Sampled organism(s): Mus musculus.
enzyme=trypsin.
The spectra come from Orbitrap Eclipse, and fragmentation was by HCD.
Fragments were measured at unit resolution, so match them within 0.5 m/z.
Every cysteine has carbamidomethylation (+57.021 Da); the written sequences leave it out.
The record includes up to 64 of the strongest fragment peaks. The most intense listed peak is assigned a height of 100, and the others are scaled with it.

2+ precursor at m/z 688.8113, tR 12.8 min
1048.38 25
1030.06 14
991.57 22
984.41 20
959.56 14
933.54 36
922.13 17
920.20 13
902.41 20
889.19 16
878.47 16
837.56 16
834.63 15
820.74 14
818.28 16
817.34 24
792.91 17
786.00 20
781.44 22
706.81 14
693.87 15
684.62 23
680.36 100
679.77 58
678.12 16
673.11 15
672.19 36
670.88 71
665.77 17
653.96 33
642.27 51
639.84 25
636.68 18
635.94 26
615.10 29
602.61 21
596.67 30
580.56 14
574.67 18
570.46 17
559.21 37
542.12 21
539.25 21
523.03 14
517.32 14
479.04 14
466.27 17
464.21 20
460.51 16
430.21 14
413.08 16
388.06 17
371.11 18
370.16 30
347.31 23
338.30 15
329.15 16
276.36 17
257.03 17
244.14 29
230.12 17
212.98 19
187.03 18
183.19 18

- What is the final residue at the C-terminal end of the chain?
  Lysine, written K.

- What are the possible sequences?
  KAEDDLNEDAEK [probable, 95%]

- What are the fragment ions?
  679.77 (prec-H2O 2+) | 559.21 (b5) | 933.54 (y8) | 672.19 (b6) | 1048.38 (y9) | 347.31 (y3) | 542.12 (b5-NH3) | 183.19 (b2-NH3) | 329.15 (b3) | 673.11 (b6 isotope)